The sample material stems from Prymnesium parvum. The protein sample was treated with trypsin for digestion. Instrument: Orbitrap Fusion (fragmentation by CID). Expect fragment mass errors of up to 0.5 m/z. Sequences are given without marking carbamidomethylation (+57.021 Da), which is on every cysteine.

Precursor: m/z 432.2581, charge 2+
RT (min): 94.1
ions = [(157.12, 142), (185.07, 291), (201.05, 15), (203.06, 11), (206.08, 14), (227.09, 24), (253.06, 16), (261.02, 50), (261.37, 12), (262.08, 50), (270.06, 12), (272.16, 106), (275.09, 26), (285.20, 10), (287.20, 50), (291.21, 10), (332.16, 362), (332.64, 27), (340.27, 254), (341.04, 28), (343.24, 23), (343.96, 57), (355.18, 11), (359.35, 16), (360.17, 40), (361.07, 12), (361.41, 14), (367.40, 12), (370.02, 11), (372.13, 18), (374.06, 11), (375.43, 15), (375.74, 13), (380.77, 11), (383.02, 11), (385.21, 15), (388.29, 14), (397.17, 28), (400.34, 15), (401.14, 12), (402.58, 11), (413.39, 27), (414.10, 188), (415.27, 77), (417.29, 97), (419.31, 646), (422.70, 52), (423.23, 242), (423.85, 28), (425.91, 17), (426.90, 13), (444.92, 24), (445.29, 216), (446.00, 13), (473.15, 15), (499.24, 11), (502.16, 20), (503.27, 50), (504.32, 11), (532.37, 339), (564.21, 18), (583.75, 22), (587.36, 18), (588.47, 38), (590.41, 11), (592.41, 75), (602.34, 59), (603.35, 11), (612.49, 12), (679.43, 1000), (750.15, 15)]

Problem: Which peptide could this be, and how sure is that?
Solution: LAFLFPR (confidence 99%)

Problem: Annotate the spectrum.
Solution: a2 or y1-18 157.12, b2 185.07, y2 272.16, b3 332.16, y5^2+ 340.27, a4 417.29, y3 419.31, precursor-18^2+ 423.23, b4 445.29, y4 532.37, b5 592.41, y5 679.43

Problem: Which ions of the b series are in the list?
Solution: b2, b3, b4 and b5.

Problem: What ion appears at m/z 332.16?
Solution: mz=332.16; ion=b3; description=the first 3 residues (LAF), charge 1+

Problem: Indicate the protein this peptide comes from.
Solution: Aminoglycoside phosphotransferase domain-containing protein (AB1Y20_017221, A0AB34IB15), residues 45 to 51.